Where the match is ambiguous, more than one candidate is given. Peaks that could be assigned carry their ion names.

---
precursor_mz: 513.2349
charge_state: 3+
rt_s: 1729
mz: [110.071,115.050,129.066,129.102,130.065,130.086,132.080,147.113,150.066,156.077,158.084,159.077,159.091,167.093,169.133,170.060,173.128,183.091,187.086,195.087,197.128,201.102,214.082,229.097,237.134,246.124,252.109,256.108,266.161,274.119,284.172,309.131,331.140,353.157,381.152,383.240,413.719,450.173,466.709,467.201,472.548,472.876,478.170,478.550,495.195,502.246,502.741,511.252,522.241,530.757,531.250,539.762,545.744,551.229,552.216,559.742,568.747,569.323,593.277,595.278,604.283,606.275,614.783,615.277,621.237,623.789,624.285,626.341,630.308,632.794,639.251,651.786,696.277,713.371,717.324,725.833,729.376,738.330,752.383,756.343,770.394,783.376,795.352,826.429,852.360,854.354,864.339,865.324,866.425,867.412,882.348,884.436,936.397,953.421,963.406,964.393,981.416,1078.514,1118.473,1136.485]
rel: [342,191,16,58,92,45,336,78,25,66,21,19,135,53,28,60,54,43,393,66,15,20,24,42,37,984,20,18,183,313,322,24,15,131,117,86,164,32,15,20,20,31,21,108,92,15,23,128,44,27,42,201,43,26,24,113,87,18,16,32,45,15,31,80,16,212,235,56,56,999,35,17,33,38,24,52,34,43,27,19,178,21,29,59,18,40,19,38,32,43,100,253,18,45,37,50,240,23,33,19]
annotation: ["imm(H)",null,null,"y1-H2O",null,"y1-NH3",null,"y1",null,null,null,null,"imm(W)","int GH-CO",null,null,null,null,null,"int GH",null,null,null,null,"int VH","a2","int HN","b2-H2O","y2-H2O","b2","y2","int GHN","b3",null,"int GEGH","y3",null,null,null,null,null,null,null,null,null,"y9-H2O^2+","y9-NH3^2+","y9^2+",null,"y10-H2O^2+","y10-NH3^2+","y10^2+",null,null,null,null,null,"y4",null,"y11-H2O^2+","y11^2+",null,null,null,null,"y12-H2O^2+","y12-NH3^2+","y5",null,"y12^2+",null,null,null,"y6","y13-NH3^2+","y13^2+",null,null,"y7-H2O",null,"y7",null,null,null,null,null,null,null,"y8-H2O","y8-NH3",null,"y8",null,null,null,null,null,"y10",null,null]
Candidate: SWGEGHNGSGWVHK (0.99)
Mods: none
Formula: C68H92N22O20
Calculated monoisotopic mass: 1536.6858 Da
Precursor error: -1.9 ppm
Backbone bonds with an ion: 13 of 13
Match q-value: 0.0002
Order taken from the database: none

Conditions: The sample comes from Arabidopsis thaliana. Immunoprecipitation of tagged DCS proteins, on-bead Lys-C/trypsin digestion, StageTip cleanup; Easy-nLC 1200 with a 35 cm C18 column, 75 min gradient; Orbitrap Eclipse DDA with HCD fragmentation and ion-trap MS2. Sample conditions: genotype: DCS3 overexpression (HA tag); treatment: immunoprecipitation bait DCS3 (HA tag). Digestion: trypsin. The peptide ions were fragmented by HCD.